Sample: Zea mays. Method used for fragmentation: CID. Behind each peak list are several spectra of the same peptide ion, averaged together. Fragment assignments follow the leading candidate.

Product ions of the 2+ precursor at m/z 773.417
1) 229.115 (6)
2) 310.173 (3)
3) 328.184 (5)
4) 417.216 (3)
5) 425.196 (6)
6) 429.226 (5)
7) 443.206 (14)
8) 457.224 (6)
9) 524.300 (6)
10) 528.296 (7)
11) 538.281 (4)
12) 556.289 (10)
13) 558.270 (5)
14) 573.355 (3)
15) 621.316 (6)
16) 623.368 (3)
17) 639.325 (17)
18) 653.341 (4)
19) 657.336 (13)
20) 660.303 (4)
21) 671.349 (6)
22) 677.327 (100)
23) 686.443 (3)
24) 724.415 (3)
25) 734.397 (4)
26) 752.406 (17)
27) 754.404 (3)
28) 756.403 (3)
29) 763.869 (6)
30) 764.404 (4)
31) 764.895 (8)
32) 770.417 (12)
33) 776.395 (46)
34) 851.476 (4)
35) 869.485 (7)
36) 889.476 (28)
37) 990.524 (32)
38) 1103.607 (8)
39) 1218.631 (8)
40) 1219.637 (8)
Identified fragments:
  417.216 y4+
  677.327 y6+ +PY
  776.395 y7+ +V
  889.476 y8+ +L
  990.524 y9+ +T
  1103.607 y10+ +L
  1218.631 y11+ +D
  229.115 b2+ +EV
  328.184 b3+ +V
  443.206 b4+ +D
  556.289 b5+ +L
  657.336 b6+ +T
  770.417 b7+ +L
  869.485 b8+ +V
  660.303 y6-NH3+
  310.173 b3-H2O+
  425.196 b4-H2O+
  538.281 b5-H2O+
  639.325 b6-H2O+
  752.406 b7-H2O+
  851.476 b8-H2O+
  528.296 a5+
  764.404 precursor-H2O++
  764.895 precursor-NH3++
  429.226 VDLT internal
  1219.637 y11+ M+1
Best match: EVVDLTLVPYGNAR [almost certain, 99%]